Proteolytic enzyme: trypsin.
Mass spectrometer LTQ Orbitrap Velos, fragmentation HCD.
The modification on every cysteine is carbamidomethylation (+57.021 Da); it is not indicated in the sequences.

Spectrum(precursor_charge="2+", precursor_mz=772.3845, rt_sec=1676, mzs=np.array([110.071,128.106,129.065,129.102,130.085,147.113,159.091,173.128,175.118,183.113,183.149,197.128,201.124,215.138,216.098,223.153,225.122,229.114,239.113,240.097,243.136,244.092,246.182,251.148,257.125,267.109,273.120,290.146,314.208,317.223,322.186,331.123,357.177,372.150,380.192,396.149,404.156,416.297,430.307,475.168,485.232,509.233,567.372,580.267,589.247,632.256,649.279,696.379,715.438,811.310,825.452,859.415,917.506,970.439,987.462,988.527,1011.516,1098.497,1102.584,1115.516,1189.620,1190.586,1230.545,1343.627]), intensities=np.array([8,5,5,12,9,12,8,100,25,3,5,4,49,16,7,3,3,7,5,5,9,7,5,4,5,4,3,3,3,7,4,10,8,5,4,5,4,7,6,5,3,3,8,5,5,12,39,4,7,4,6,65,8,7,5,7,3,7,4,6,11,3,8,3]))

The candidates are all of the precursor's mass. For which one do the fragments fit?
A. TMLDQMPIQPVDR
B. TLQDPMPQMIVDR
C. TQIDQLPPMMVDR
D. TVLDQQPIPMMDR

D. Compare the matched b and y ions: 2 for A, 3 for B, 2 for C and 10 for D.

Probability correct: 0.99
Fragment assignments: [(175.118, "y(1)"), (290.146, "y(2)"), (649.279, "y(5)"), (859.415, "y(7)"), (987.462, "y(8)"), (1115.516, "y(9)"), (1230.545, "y(10)"), (1343.627, "y(11)"), (201.124, "b(2)"), (314.208, "b(3)"), (273.120, "y(2)-NH3"), (404.156, "y(3)-NH3"), (632.256, "y(5)-NH3"), (970.439, "y(8)-NH3"), (485.232, "y(8)-H2O²⁺"), (1098.497, "y(9)-NH3"), (183.113, "b(2)-H2O"), (173.128, "a(2)"), (216.098, "internal-DQ-CO"), (244.092, "internal-DQ"), (257.125, "internal-QQ"), (357.177, "internal-LDQ"), (372.150, "internal-DQQ"), (475.168, "internal-PMMD")]